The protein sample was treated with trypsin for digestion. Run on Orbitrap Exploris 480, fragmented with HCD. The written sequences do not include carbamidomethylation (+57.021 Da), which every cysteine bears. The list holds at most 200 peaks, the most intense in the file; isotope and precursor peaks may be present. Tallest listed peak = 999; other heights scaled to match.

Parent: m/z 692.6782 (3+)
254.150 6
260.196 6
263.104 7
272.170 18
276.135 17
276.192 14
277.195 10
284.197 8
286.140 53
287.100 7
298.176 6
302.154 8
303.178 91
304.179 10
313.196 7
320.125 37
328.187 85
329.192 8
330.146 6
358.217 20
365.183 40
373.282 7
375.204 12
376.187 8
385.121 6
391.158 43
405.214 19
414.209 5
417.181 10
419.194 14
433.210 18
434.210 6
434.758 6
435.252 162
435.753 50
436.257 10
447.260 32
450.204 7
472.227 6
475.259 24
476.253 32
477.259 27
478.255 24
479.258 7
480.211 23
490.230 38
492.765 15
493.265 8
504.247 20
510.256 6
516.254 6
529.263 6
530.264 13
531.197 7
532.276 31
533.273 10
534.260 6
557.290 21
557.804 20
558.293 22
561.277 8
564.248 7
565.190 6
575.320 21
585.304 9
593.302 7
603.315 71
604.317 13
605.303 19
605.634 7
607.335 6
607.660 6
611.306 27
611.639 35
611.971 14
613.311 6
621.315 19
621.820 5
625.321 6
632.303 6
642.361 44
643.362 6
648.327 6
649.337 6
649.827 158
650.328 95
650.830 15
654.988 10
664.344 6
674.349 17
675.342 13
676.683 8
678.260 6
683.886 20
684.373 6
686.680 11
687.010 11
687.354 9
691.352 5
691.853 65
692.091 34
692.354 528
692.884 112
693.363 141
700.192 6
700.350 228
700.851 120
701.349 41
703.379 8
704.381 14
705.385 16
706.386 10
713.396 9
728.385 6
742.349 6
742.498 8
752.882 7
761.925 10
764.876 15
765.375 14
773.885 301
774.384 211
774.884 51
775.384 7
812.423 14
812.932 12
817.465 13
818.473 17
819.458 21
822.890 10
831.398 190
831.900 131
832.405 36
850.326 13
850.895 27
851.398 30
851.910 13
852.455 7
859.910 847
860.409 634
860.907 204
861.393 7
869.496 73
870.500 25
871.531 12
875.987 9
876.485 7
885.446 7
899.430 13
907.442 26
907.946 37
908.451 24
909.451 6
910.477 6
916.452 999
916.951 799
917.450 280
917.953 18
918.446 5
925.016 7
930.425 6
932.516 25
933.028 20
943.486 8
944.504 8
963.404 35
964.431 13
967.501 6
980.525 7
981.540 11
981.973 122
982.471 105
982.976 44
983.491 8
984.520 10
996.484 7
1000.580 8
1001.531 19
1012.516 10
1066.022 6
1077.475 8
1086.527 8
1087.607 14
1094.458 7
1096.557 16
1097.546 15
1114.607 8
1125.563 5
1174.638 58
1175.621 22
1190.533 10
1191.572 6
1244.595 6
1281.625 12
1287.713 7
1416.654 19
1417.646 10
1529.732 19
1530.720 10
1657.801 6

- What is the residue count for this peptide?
  Number of residues: 18.

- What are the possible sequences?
  LMLGDFTGQEDARPLEQR (confidence 0.99)

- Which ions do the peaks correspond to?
  263.104 is int. DF; 286.140 is int. LGD; 302.154 is int. MLG; 303.178 is y2; 304.179 is y2+i; 320.125 is int. GDF; 358.217 is b3; 414.209 is y3-18; 417.181 is int. MLGD; 433.210 is int. LGDF; 434.210 is int. LGDF+i; 435.252 is y7^2; 435.753 is y7^2+i; 436.257 is y7^2+2i; 492.765 is y8^2; 493.265 is y8^2+i; 530.264 is b5; 557.290 is y9^2; 611.306 is y16^3; 611.639 is y16^3+i; 611.971 is y16^3+2i; 621.315 is y10^2; 621.820 is y10^2+i; 642.361 is y5; 643.362 is y5+i; 649.827 is y11^2; 650.328 is y11^2+i; 650.830 is y11^2+2i; 654.988 is y17^3; 686.680 is p-18^3; 687.010 is p-18^3+i; 700.350 is y12^2; 700.851 is y12^2+i; 701.349 is y12^2+2i; 764.876 is y13-18^2; 765.375 is y13-18^2+i; 773.885 is y13^2; 774.384 is y13^2+i; 774.884 is y13^2+2i; 775.384 is y13^2+3i; 822.890 is y14-17^2; 831.398 is y14^2; 831.900 is y14^2+i; 832.405 is y14^2+2i; 859.910 is y15^2; 860.409 is y15^2+i; 860.907 is y15^2+2i; 869.496 is y7; 870.500 is y7+i; 907.442 is y16-18^2; 907.946 is y16-17^2; 908.451 is y16-17^2+i; 916.452 is y16^2; 916.951 is y16^2+i; 917.450 is y16^2+2i; 917.953 is y16^2+3i; 967.501 is y8-17; 981.973 is y17^2; 982.471 is y17^2+i; 982.976 is y17^2+2i; 984.520 is y8; 1281.625 is y11-17; 1416.654 is b13-18; 1417.646 is b13-18+i; 1529.732 is y13-17